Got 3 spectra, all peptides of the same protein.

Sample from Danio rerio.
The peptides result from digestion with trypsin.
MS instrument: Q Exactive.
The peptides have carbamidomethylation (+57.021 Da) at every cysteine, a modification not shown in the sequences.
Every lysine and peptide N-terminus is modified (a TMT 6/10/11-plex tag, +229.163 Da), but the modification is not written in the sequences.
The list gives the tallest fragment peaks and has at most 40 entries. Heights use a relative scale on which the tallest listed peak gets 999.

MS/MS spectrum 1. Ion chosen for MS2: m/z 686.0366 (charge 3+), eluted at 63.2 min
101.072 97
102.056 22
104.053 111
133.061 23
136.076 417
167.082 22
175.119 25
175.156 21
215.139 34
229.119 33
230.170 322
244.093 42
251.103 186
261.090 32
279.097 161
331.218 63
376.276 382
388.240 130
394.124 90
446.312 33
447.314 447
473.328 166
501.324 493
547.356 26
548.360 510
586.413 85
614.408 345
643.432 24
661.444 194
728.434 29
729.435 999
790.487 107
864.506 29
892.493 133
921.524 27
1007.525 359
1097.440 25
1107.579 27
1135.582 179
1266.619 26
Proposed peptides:
#1 TGLIDYDQMELTAK (prob. 0.99)
Matched peaks: immonium Q = 101.072, immonium E = 102.056, immonium M = 104.053, immonium Y = 136.076, int LT = 215.139, int ID = 229.119, tag ion = 230.170, int DQ = 244.093, int DY-CO = 251.103, int ME = 261.090, int DY = 279.097, b_1+ = 331.218, y_1+ = 376.276, b_2+ = 388.240, int DYD = 394.124, y_2+ = 447.314, a_3+ = 473.328, b_3+ = 501.324, y_3+ = 548.360, a_4+ = 586.413, b_4+ = 614.408, y_4-H2O+ = 643.432, y_4+ = 661.444, b_5+ = 729.435, y_5+ = 790.487, a_6+ = 864.506, b_6+ = 892.493, y_6+ = 921.524, b_7+ = 1007.525, b_8+ = 1135.582, b_9+ = 1266.619

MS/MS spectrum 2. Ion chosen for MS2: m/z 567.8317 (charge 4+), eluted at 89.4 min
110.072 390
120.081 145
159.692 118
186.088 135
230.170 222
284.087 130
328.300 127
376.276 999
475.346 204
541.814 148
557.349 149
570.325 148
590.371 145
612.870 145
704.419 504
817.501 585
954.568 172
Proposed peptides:
#1 VVEFIHQGIQIGQDVK (prob. 0.99)
Matched peaks: immonium H = 110.072, immonium F = 120.081, int QG = 186.088, tag ion = 230.170, y_1+ = 376.276, y_2+ = 475.346, b_7++ = 541.814, b_3+ = 557.349, b_8++ = 570.325, y_3+ = 590.371, b_4+ = 704.419, b_5+ = 817.501, b_6+ = 954.568

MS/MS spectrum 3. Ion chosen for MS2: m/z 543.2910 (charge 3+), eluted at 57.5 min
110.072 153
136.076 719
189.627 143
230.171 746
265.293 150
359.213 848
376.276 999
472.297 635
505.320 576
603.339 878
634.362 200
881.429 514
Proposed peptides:
#1 EIMYDLEEK (prob. 0.99)
Matched peaks: immonium Y = 136.076, tag ion = 230.171, b_1+ = 359.213, y_1+ = 376.276, b_2+ = 472.297, y_2+ = 505.320, b_3+ = 603.339, y_3+ = 634.362, b_5+ = 881.429

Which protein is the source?
glycine hydroxymethyltransferase (shmt2, A9LDD9).

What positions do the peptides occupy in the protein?
TGLIDYDQMELTAK (190-203), EIMYDLEEK (294-302), VVEFIHQGIQIGQDVK (432-447).

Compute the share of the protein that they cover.
Covered: 39 of 492 residues = 8%.